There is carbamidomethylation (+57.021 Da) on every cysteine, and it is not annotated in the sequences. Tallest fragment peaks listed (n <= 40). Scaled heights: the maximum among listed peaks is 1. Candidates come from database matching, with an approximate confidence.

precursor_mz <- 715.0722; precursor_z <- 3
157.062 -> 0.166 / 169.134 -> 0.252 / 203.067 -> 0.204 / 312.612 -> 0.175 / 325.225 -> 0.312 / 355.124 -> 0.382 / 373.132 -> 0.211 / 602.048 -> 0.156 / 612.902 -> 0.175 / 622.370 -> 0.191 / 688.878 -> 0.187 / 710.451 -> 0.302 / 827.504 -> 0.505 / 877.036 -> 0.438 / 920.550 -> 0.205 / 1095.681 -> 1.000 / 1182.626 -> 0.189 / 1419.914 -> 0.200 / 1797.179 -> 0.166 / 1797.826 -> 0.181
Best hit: DSTSVSFPVKPEVVGQLLIK
Posterior probability: 90%
Mods: none; Elemental formula: C98H163N23O30; Theoretical neutral mass: 2142.1936 Da; Precursor mass error: +0.5 ppm; Intensity explained: 60%; Source protein: TEP1-F (RvY_13322, A0A1D1VMF5); Position in protein: 904-923; Observed mass: 2142.195 Da
Marked peaks:
203.07: b2
325.23: internal-PVK
373.13: b4-18
710.45: y13(2+)
827.50: y15(2+)
877.04: y16(2+)
920.55: y17(2+)
1095.68: y10
1419.91: y13

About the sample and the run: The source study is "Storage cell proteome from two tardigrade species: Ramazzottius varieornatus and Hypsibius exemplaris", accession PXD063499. The study's record names Ramazzottius varieornatus and Hypsibius exemplaris. Storage cells from 100 starved adults per replicate isolated in HBSS, filtered (35 µm), processed with iST kit (lysis, trypsin digestion); nanoLC C18 120 min gradient, Orbitrap Exploris 480 with FAIMS (CV -45/-60), DDA HCD. The sample: material: storage cells; treatment: starved 48 h. The peptides result from digestion with trypsin. Instrument: Orbitrap Exploris 480 (fragmentation by HCD).